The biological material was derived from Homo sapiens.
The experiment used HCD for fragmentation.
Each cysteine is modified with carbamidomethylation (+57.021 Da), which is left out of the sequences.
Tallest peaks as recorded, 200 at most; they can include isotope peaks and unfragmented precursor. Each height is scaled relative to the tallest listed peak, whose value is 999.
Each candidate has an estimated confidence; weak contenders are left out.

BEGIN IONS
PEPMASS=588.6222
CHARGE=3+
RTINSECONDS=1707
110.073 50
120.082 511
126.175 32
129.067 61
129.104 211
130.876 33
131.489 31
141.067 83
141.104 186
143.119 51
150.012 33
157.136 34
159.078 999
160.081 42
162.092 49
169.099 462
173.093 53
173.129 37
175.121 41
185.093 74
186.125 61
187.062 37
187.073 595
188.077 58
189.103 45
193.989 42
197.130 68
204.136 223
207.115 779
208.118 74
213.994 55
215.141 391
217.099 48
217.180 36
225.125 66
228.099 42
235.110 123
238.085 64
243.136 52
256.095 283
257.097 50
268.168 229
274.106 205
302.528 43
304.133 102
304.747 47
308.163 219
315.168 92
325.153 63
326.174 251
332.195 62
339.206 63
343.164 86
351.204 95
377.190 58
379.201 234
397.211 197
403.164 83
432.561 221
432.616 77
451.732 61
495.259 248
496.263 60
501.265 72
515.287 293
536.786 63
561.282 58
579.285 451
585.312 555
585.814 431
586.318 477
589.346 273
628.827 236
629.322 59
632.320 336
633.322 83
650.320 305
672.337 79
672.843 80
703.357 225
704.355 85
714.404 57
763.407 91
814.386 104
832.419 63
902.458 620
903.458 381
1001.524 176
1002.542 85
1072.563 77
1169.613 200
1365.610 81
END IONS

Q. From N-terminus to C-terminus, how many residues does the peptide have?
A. Residue count: 17.

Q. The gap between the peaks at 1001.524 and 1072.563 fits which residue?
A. Measured gap 71.039 versus residue mass 71.037: a match to alanine (A).

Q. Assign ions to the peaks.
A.
mz,ion
204.136,y2+
332.195,y3+
495.259,y4+
632.320,y5+
703.357,y6+
902.458,y8+
451.732,y8++
1001.524,y9+
501.265,y9++
1072.563,y10+
536.786,y10++
1169.613,y11+
585.312,y11++
628.827,y12++
672.337,y13++
187.073,b2+
274.106,b3+
129.104,y1-H2O+
186.125,y2-H2O+
315.168,y3-NH3+
814.386,y7-NH3+
256.095,b3-H2O+
403.164,b4-H2O+
159.078,a2+
141.104,internal-PA-CO
169.099,internal-PA
185.093,internal-SP
207.115,internal-SF-CO
217.099,internal-SF-H2O
235.110,internal-SF
268.168,internal-PAV
339.206,internal-PAVA
343.164,internal-SSPA
110.073,imm H
120.082,imm F
160.081,a2+ 13C
188.077,b2+ 13C
208.118,internal-SF-CO 13C
257.097,b3-H2O+ 13C
496.263,y4+ 13C
585.814,y11++ 13C
586.318,y11++ 13C2
633.322,y5+ 13C
672.843,y13++ 13C
704.355,y6+ 13C
903.458,y8+ 13C

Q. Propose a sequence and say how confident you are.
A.
  DASFSSPAVAQAHYQGK (99%)

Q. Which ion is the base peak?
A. m/z 159.078 corresponds to a2+, i.e. the first 2 residues (DA), charge 1+, minus CO.

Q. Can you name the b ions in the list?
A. b2 and b3.

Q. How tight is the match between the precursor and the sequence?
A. m/z (calc) = 588.6164; error = +9.8 ppm.